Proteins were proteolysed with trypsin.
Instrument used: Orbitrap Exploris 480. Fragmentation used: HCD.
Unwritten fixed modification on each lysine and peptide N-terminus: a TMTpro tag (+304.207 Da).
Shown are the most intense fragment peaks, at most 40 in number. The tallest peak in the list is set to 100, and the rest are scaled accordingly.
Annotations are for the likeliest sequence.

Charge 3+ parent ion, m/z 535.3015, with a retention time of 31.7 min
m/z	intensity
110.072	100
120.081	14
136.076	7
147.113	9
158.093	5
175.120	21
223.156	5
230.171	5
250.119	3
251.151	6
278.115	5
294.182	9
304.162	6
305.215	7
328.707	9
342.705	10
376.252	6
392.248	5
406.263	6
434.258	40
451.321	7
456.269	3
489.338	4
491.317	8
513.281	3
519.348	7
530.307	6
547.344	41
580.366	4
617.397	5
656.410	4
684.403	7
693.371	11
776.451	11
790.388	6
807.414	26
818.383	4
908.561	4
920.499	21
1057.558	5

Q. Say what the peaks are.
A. y1 = 175.120; y4 = 530.307; y5 = 693.371; y6 = 807.414; y7 = 920.499; y8 = 1057.558; b1 = 434.258; b2 = 547.344; b3 = 684.403; b3^2 = 342.705; b5^2 = 456.269; y1-NH3 = 158.093; y4-NH3 = 513.281; y6-NH3 = 790.388; a1 = 406.263; a2 = 519.348; a3 = 656.410; internal-LH-CO = 223.156; internal-NY-CO = 250.119; internal-LH = 251.151; internal-NY = 278.115; imm H = 110.072; imm Y = 136.076; cleaved tag = 305.215

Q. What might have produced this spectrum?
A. ELHLNYNQLR [high]